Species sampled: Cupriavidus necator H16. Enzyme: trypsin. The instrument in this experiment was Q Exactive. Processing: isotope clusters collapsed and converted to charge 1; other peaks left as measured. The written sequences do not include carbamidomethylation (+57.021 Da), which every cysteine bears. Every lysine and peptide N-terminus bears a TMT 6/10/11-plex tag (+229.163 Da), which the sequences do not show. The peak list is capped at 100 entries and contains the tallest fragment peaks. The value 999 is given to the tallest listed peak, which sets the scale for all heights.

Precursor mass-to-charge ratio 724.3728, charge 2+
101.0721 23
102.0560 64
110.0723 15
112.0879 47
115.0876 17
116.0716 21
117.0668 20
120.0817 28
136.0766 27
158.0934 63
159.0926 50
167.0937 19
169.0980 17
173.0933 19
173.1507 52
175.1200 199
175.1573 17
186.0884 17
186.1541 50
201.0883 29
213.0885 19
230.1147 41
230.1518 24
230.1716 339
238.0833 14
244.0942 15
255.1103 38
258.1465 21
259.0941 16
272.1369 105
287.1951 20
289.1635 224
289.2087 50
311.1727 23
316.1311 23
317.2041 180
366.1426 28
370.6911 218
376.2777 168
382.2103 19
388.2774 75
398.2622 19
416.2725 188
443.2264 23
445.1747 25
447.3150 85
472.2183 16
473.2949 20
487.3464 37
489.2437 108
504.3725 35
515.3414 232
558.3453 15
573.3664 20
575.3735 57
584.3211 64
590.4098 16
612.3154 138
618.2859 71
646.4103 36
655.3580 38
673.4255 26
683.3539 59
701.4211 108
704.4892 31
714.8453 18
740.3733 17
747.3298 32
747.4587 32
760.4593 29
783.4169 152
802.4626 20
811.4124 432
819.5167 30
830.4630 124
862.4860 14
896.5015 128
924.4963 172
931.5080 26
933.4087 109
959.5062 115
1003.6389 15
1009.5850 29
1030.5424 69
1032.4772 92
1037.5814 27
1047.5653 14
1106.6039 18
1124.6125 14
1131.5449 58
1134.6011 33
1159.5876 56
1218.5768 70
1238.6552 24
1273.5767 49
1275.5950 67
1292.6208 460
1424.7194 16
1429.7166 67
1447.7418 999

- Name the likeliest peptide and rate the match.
  SVVWEEAENR
Reliability: almost certain, 99%

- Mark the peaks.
  - 1447.7418: precursor
- 230.1716: whole tag
- 515.3414: b3
- 289.1635: y2
- 175.1200: y1
- 416.2725: b2
- 317.2041: b1
- 830.4630: b5
- 959.5062: b6
- 933.4087: y7
- 701.4211: b4
- 489.2437: y4
- 272.1369: y2-NH3
- 1032.4772: y8
- 388.2774: a2
- 618.2859: y5
- 1030.5424: b7
- 102.0560: immonium E
- 158.0934: y1-NH3
- 1131.5449: y9
- 1159.5876: b8
- 289.2087: a1
- 159.0926: immonium W
- 112.0879: immonium R-NH3
- 487.3464: a3
- 747.3298: y6
- 931.5080: a6
- 673.4255: a4
- 445.1747: int(WEE)
- 398.2622: b2-H2O
- 472.2183: y4-NH3

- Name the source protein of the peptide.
  Ornithine carbamoyltransferase (argF, Q0K783), residues 282 to 291.

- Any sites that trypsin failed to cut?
  The peptide contains none.

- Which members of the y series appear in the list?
  y1, y2, y4, y5, y6, y7, y8 and y9.